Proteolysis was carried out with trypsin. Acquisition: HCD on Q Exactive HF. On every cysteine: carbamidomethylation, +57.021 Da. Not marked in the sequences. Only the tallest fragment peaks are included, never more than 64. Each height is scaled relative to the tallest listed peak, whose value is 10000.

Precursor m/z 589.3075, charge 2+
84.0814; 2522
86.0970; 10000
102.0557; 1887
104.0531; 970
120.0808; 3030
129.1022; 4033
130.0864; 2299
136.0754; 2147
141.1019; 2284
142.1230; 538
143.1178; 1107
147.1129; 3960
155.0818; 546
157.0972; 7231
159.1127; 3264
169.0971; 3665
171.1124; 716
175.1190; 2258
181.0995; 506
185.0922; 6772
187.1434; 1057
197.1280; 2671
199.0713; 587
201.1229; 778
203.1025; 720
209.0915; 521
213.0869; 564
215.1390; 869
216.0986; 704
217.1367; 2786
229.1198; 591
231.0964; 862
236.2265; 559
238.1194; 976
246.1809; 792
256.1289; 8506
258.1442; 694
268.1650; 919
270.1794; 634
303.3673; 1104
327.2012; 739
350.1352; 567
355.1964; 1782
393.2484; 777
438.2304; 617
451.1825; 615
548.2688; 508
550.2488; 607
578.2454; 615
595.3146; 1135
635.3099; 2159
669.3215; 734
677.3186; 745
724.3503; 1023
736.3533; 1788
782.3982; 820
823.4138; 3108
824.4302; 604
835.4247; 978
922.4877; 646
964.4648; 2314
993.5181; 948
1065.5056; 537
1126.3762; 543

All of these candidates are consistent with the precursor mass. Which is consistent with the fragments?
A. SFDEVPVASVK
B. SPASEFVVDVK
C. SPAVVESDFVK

C (SPAVVESDFVK).

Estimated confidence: very high
Explained peaks: 147.1129 [y1]; 246.1809 [y2]; 393.2484 [y3]; 595.3146 [y5]; 724.3503 [y6]; 823.4138 [y7]; 922.4877 [y8]; 993.5181 [y9]; 185.0922 [b2]; 256.1289 [b3]; 355.1964 [b4]; 129.1022 [y1-H2O]; 130.0864 [y1-NH3]; 238.1194 [b3-H2O]; 157.0972 [a2]; 327.2012 [a4]; 268.1650 [internal-PAV]; 270.1794 [internal-AVV]; 350.1352 [internal-SDF]; 84.0814 [imm. K-NH3]; 102.0557 [imm. E]; 120.0808 [imm. F]